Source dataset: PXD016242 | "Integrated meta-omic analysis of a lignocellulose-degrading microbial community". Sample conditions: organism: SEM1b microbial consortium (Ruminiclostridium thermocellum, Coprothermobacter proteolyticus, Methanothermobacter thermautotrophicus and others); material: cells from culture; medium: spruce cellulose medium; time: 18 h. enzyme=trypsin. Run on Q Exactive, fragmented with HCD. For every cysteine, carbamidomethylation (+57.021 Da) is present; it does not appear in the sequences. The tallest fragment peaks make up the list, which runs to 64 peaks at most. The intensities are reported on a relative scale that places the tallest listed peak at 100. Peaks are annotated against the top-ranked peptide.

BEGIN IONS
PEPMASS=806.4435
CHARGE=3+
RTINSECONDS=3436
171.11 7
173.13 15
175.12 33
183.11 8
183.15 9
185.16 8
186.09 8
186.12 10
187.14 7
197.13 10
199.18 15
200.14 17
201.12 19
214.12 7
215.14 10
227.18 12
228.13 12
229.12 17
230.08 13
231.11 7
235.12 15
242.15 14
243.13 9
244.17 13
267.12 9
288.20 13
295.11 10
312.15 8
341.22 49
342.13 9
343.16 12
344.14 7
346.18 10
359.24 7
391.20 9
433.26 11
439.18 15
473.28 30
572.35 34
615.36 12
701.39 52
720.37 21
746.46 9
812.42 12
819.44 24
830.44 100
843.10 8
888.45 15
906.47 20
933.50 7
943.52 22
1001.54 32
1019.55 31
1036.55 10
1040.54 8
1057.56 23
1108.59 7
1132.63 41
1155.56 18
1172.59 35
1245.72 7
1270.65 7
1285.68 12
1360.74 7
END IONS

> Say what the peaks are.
{"175.12": "y1", "288.20": "y2", "359.24": "y3", "473.28": "y4", "572.35": "y5", "701.39": "y6", "830.44": "y7", "943.52": "y8", "1057.56": "y9", "1172.59": "y10", "1285.68": "y11", "720.37": "b7", "819.44": "b8", "906.47": "b9", "1019.55": "b10", "1132.63": "b11", "1245.72": "b12", "1360.74": "b13", "812.42": "y7-H2O", "1040.54": "y9-NH3", "1155.56": "y10-NH3", "888.45": "b9-H2O", "1001.54": "b10-H2O", "244.17": "a3", "173.13": "int(SI-CO)", "183.11": "int(SI-H2O)", "186.09": "int(NA)", "186.12": "int(VN-CO)", "199.18": "int(IL-CO)", "200.14": "int(NL-CO)", "201.12": "int(SI)", "214.12": "int(VN)", "215.14": "int(LE-CO)", "227.18": "int(IL)", "228.13": "int(NL)", "229.12": "int(LD)", "230.08": "int(DN)", "235.12": "int(PH)", "243.13": "int(LE)", "343.16": "int(IDN)", "433.26": "int(PHVV)"}

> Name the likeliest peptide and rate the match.
SALDPHVVSILIDNLEEVNAIR
Confidence in the match: highly likely
Other candidates: none

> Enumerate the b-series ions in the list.
b7, b8, b9, b10, b11, b12 and b13.

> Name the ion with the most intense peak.
The ion at m/z 830.44 is y7, corresponding to the last 7 residues (EEVNAIR), charge 1+.

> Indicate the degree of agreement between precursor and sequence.
Referenced to the computed m/z of 806.4393, the error is +5.2 ppm.

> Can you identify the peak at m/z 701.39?
Ion y6 is the peak at m/z 701.39: the last 6 residues (EVNAIR), charge 1+.